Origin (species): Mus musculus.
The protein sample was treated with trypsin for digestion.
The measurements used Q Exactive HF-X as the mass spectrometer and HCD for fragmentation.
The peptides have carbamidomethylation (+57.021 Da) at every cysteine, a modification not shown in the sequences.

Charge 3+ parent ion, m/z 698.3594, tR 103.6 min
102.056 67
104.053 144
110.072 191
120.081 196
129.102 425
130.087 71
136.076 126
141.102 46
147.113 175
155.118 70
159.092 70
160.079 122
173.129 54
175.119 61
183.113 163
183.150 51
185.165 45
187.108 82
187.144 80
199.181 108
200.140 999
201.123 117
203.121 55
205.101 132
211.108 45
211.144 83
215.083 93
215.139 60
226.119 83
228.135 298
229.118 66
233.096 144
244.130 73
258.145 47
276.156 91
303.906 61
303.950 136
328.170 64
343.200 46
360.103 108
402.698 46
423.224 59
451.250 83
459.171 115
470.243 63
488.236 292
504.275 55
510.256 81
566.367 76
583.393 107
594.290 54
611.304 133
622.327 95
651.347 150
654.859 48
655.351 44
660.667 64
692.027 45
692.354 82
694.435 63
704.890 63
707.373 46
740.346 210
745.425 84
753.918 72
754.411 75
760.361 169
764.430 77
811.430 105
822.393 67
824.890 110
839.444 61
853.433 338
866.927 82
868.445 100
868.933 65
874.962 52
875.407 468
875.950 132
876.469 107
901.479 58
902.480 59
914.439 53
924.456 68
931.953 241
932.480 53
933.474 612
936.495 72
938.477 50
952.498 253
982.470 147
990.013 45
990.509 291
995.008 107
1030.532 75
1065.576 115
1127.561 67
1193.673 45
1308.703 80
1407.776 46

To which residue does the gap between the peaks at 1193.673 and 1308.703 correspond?
The observed gap, 115.030, agrees with the residue mass of aspartate (D), 115.027.

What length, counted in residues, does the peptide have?
Residues: 18.

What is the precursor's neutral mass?
Subtract 1.00728 from the m/z and multiply the result by 3: 2092.056 Da.

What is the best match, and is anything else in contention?
1. NLDEDVVDKIVLETSFEK | 99%

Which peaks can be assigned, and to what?
  102.056 immonium E
  120.081 immonium F
  129.102 y1-H2O+
  130.087 y1-NH3+
  147.113 y1+
  200.140 a2+
  211.108 b2-NH3+
  228.135 b2+
  258.145 y2-H2O+
  276.156 y2+
  343.200 int. VDK
  360.103 int. DED
  423.224 y3+
  459.171 int. DEDV
  510.256 y4+
  611.304 y5+
  654.859 y11++
  692.354 p-H2O+++
  740.346 y6+
  753.918 y13++
  811.430 y14++
  853.433 y7+
  875.950 y15++
  924.456 y16-H2O++
  933.474 y16++
  952.498 y8+
  990.013 y17++
  1065.576 y9+
  1193.673 y10+
  1308.703 y11+
  1407.776 y12+
Another precursor seems to contribute: MTITEFMNHPWIMQSTK (3+, m/z 699.00): b2+ 233.096, y5+ 594.290, y6+ 707.373, y8+ 990.509, y9+ 1127.561